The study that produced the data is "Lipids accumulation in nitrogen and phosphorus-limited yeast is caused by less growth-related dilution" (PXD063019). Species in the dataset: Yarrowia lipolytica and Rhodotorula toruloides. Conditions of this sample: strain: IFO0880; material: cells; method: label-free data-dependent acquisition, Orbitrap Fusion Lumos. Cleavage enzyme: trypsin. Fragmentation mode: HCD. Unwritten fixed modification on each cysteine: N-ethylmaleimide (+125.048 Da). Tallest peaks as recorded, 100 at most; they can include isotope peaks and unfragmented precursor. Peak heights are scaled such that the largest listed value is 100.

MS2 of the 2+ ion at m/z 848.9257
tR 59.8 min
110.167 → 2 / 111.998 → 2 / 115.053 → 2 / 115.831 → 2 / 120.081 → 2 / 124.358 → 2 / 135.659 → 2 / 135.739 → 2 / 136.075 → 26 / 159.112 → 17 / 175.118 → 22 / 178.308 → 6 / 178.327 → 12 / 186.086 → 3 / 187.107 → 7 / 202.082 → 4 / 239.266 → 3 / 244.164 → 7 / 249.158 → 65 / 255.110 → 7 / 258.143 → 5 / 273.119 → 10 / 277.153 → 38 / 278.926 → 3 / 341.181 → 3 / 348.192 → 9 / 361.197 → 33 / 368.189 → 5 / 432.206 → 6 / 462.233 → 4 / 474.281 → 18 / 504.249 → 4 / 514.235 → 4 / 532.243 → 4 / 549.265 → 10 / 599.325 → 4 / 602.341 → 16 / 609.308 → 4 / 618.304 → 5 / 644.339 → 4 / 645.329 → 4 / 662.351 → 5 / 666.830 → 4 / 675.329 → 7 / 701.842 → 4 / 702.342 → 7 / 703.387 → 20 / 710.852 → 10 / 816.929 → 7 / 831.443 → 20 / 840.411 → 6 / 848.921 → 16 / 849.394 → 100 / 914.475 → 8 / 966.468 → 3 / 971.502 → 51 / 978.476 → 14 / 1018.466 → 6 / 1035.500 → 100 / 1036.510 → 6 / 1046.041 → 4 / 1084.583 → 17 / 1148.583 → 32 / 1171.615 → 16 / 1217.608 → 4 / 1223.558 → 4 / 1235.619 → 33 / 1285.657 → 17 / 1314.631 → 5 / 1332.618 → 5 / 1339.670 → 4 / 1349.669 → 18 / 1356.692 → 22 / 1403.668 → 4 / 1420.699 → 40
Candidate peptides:
#1 YIANSLGM(ox)QTQIWR	99%
Modified residues: oxidation on M8
Monoisotopic mass: 1695.8403 Da
Share of listed intensity explained: 79%
Backbone bonds with an ion: 12 of 13
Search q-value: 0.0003
Order taken from the database: Y1-I2
Interpreted peaks: y8 1035.500; a2 249.158; y8-CH4SO 971.502; y12 1420.699; b2 277.153; y10 1235.619; y2 361.197; y9 1148.583; imm Y 136.075; y12-CH4SO 1356.692; y1 175.118; y5 703.387; y6 831.443; y11 1349.669; y3 474.281; y9-CH4SO 1084.583; y11-CH4SO 1285.657; prec++ 848.921; y4 602.341; y10-CH4SO 1171.615; y7 978.476; internal ANS 273.119; y12++ 710.852; b5 549.265; b3 348.192; y7-CH4SO 914.475; internal ANS-H2O 255.110; b7-NH3 702.342; y11++ 675.329; prec-CH4SO++ 816.929; y8-NH3 1018.466; prec-NH3++ 840.411; y8 M+1 1036.510; internal SLG 258.143; b6 662.351; y11-NH3 1332.618; y10++ 618.304; y10-H2O 1217.608; b4 462.233; y10-H2O++ 609.308; y12-H2O++ 701.842; internal NS 202.082; b11 1223.558; y12-NH3 1403.668; b6-H2O 644.339; b6-NH3 645.329; y11-NH3++ 666.830; b5-NH3 532.243; internal AN 186.086